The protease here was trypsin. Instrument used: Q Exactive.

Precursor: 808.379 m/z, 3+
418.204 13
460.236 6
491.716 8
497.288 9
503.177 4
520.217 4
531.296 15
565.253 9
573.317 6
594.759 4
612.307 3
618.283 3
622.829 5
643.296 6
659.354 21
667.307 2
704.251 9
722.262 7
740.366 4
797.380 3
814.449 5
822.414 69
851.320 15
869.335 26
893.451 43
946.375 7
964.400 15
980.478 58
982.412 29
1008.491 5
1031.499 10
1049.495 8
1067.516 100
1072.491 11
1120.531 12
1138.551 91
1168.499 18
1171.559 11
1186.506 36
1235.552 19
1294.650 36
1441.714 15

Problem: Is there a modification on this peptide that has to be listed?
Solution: No, there is none to report.

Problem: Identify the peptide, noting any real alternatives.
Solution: QDFESDFIFGVASSAYQIEGGR
Match confidence: 0.99
Other contenders: none

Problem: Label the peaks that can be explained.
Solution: 418.204 = y4, 531.296 = y5, 659.354 = y6, 822.414 = y7, 893.451 = y8, 980.478 = y9, 1067.516 = y10, 1138.551 = y11, 1294.650 = y13, 1441.714 = y14, 722.262 = b6, 869.335 = b7, 982.412 = b8, 1186.506 = b10, 1049.495 = y10-H2O, 1120.531 = y11-H2O, 1008.491 = y19-NH3 2+, 503.177 = b4-NH3, 704.251 = b6-H2O, 851.320 = b7-H2O, 964.400 = b8-H2O, 1168.499 = b10-H2O

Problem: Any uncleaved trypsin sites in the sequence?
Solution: There are none.

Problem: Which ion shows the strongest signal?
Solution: The signal at m/z 1067.516 corresponds to y10, namely the last 10 residues (SSAYQIEGGR), charge 1+.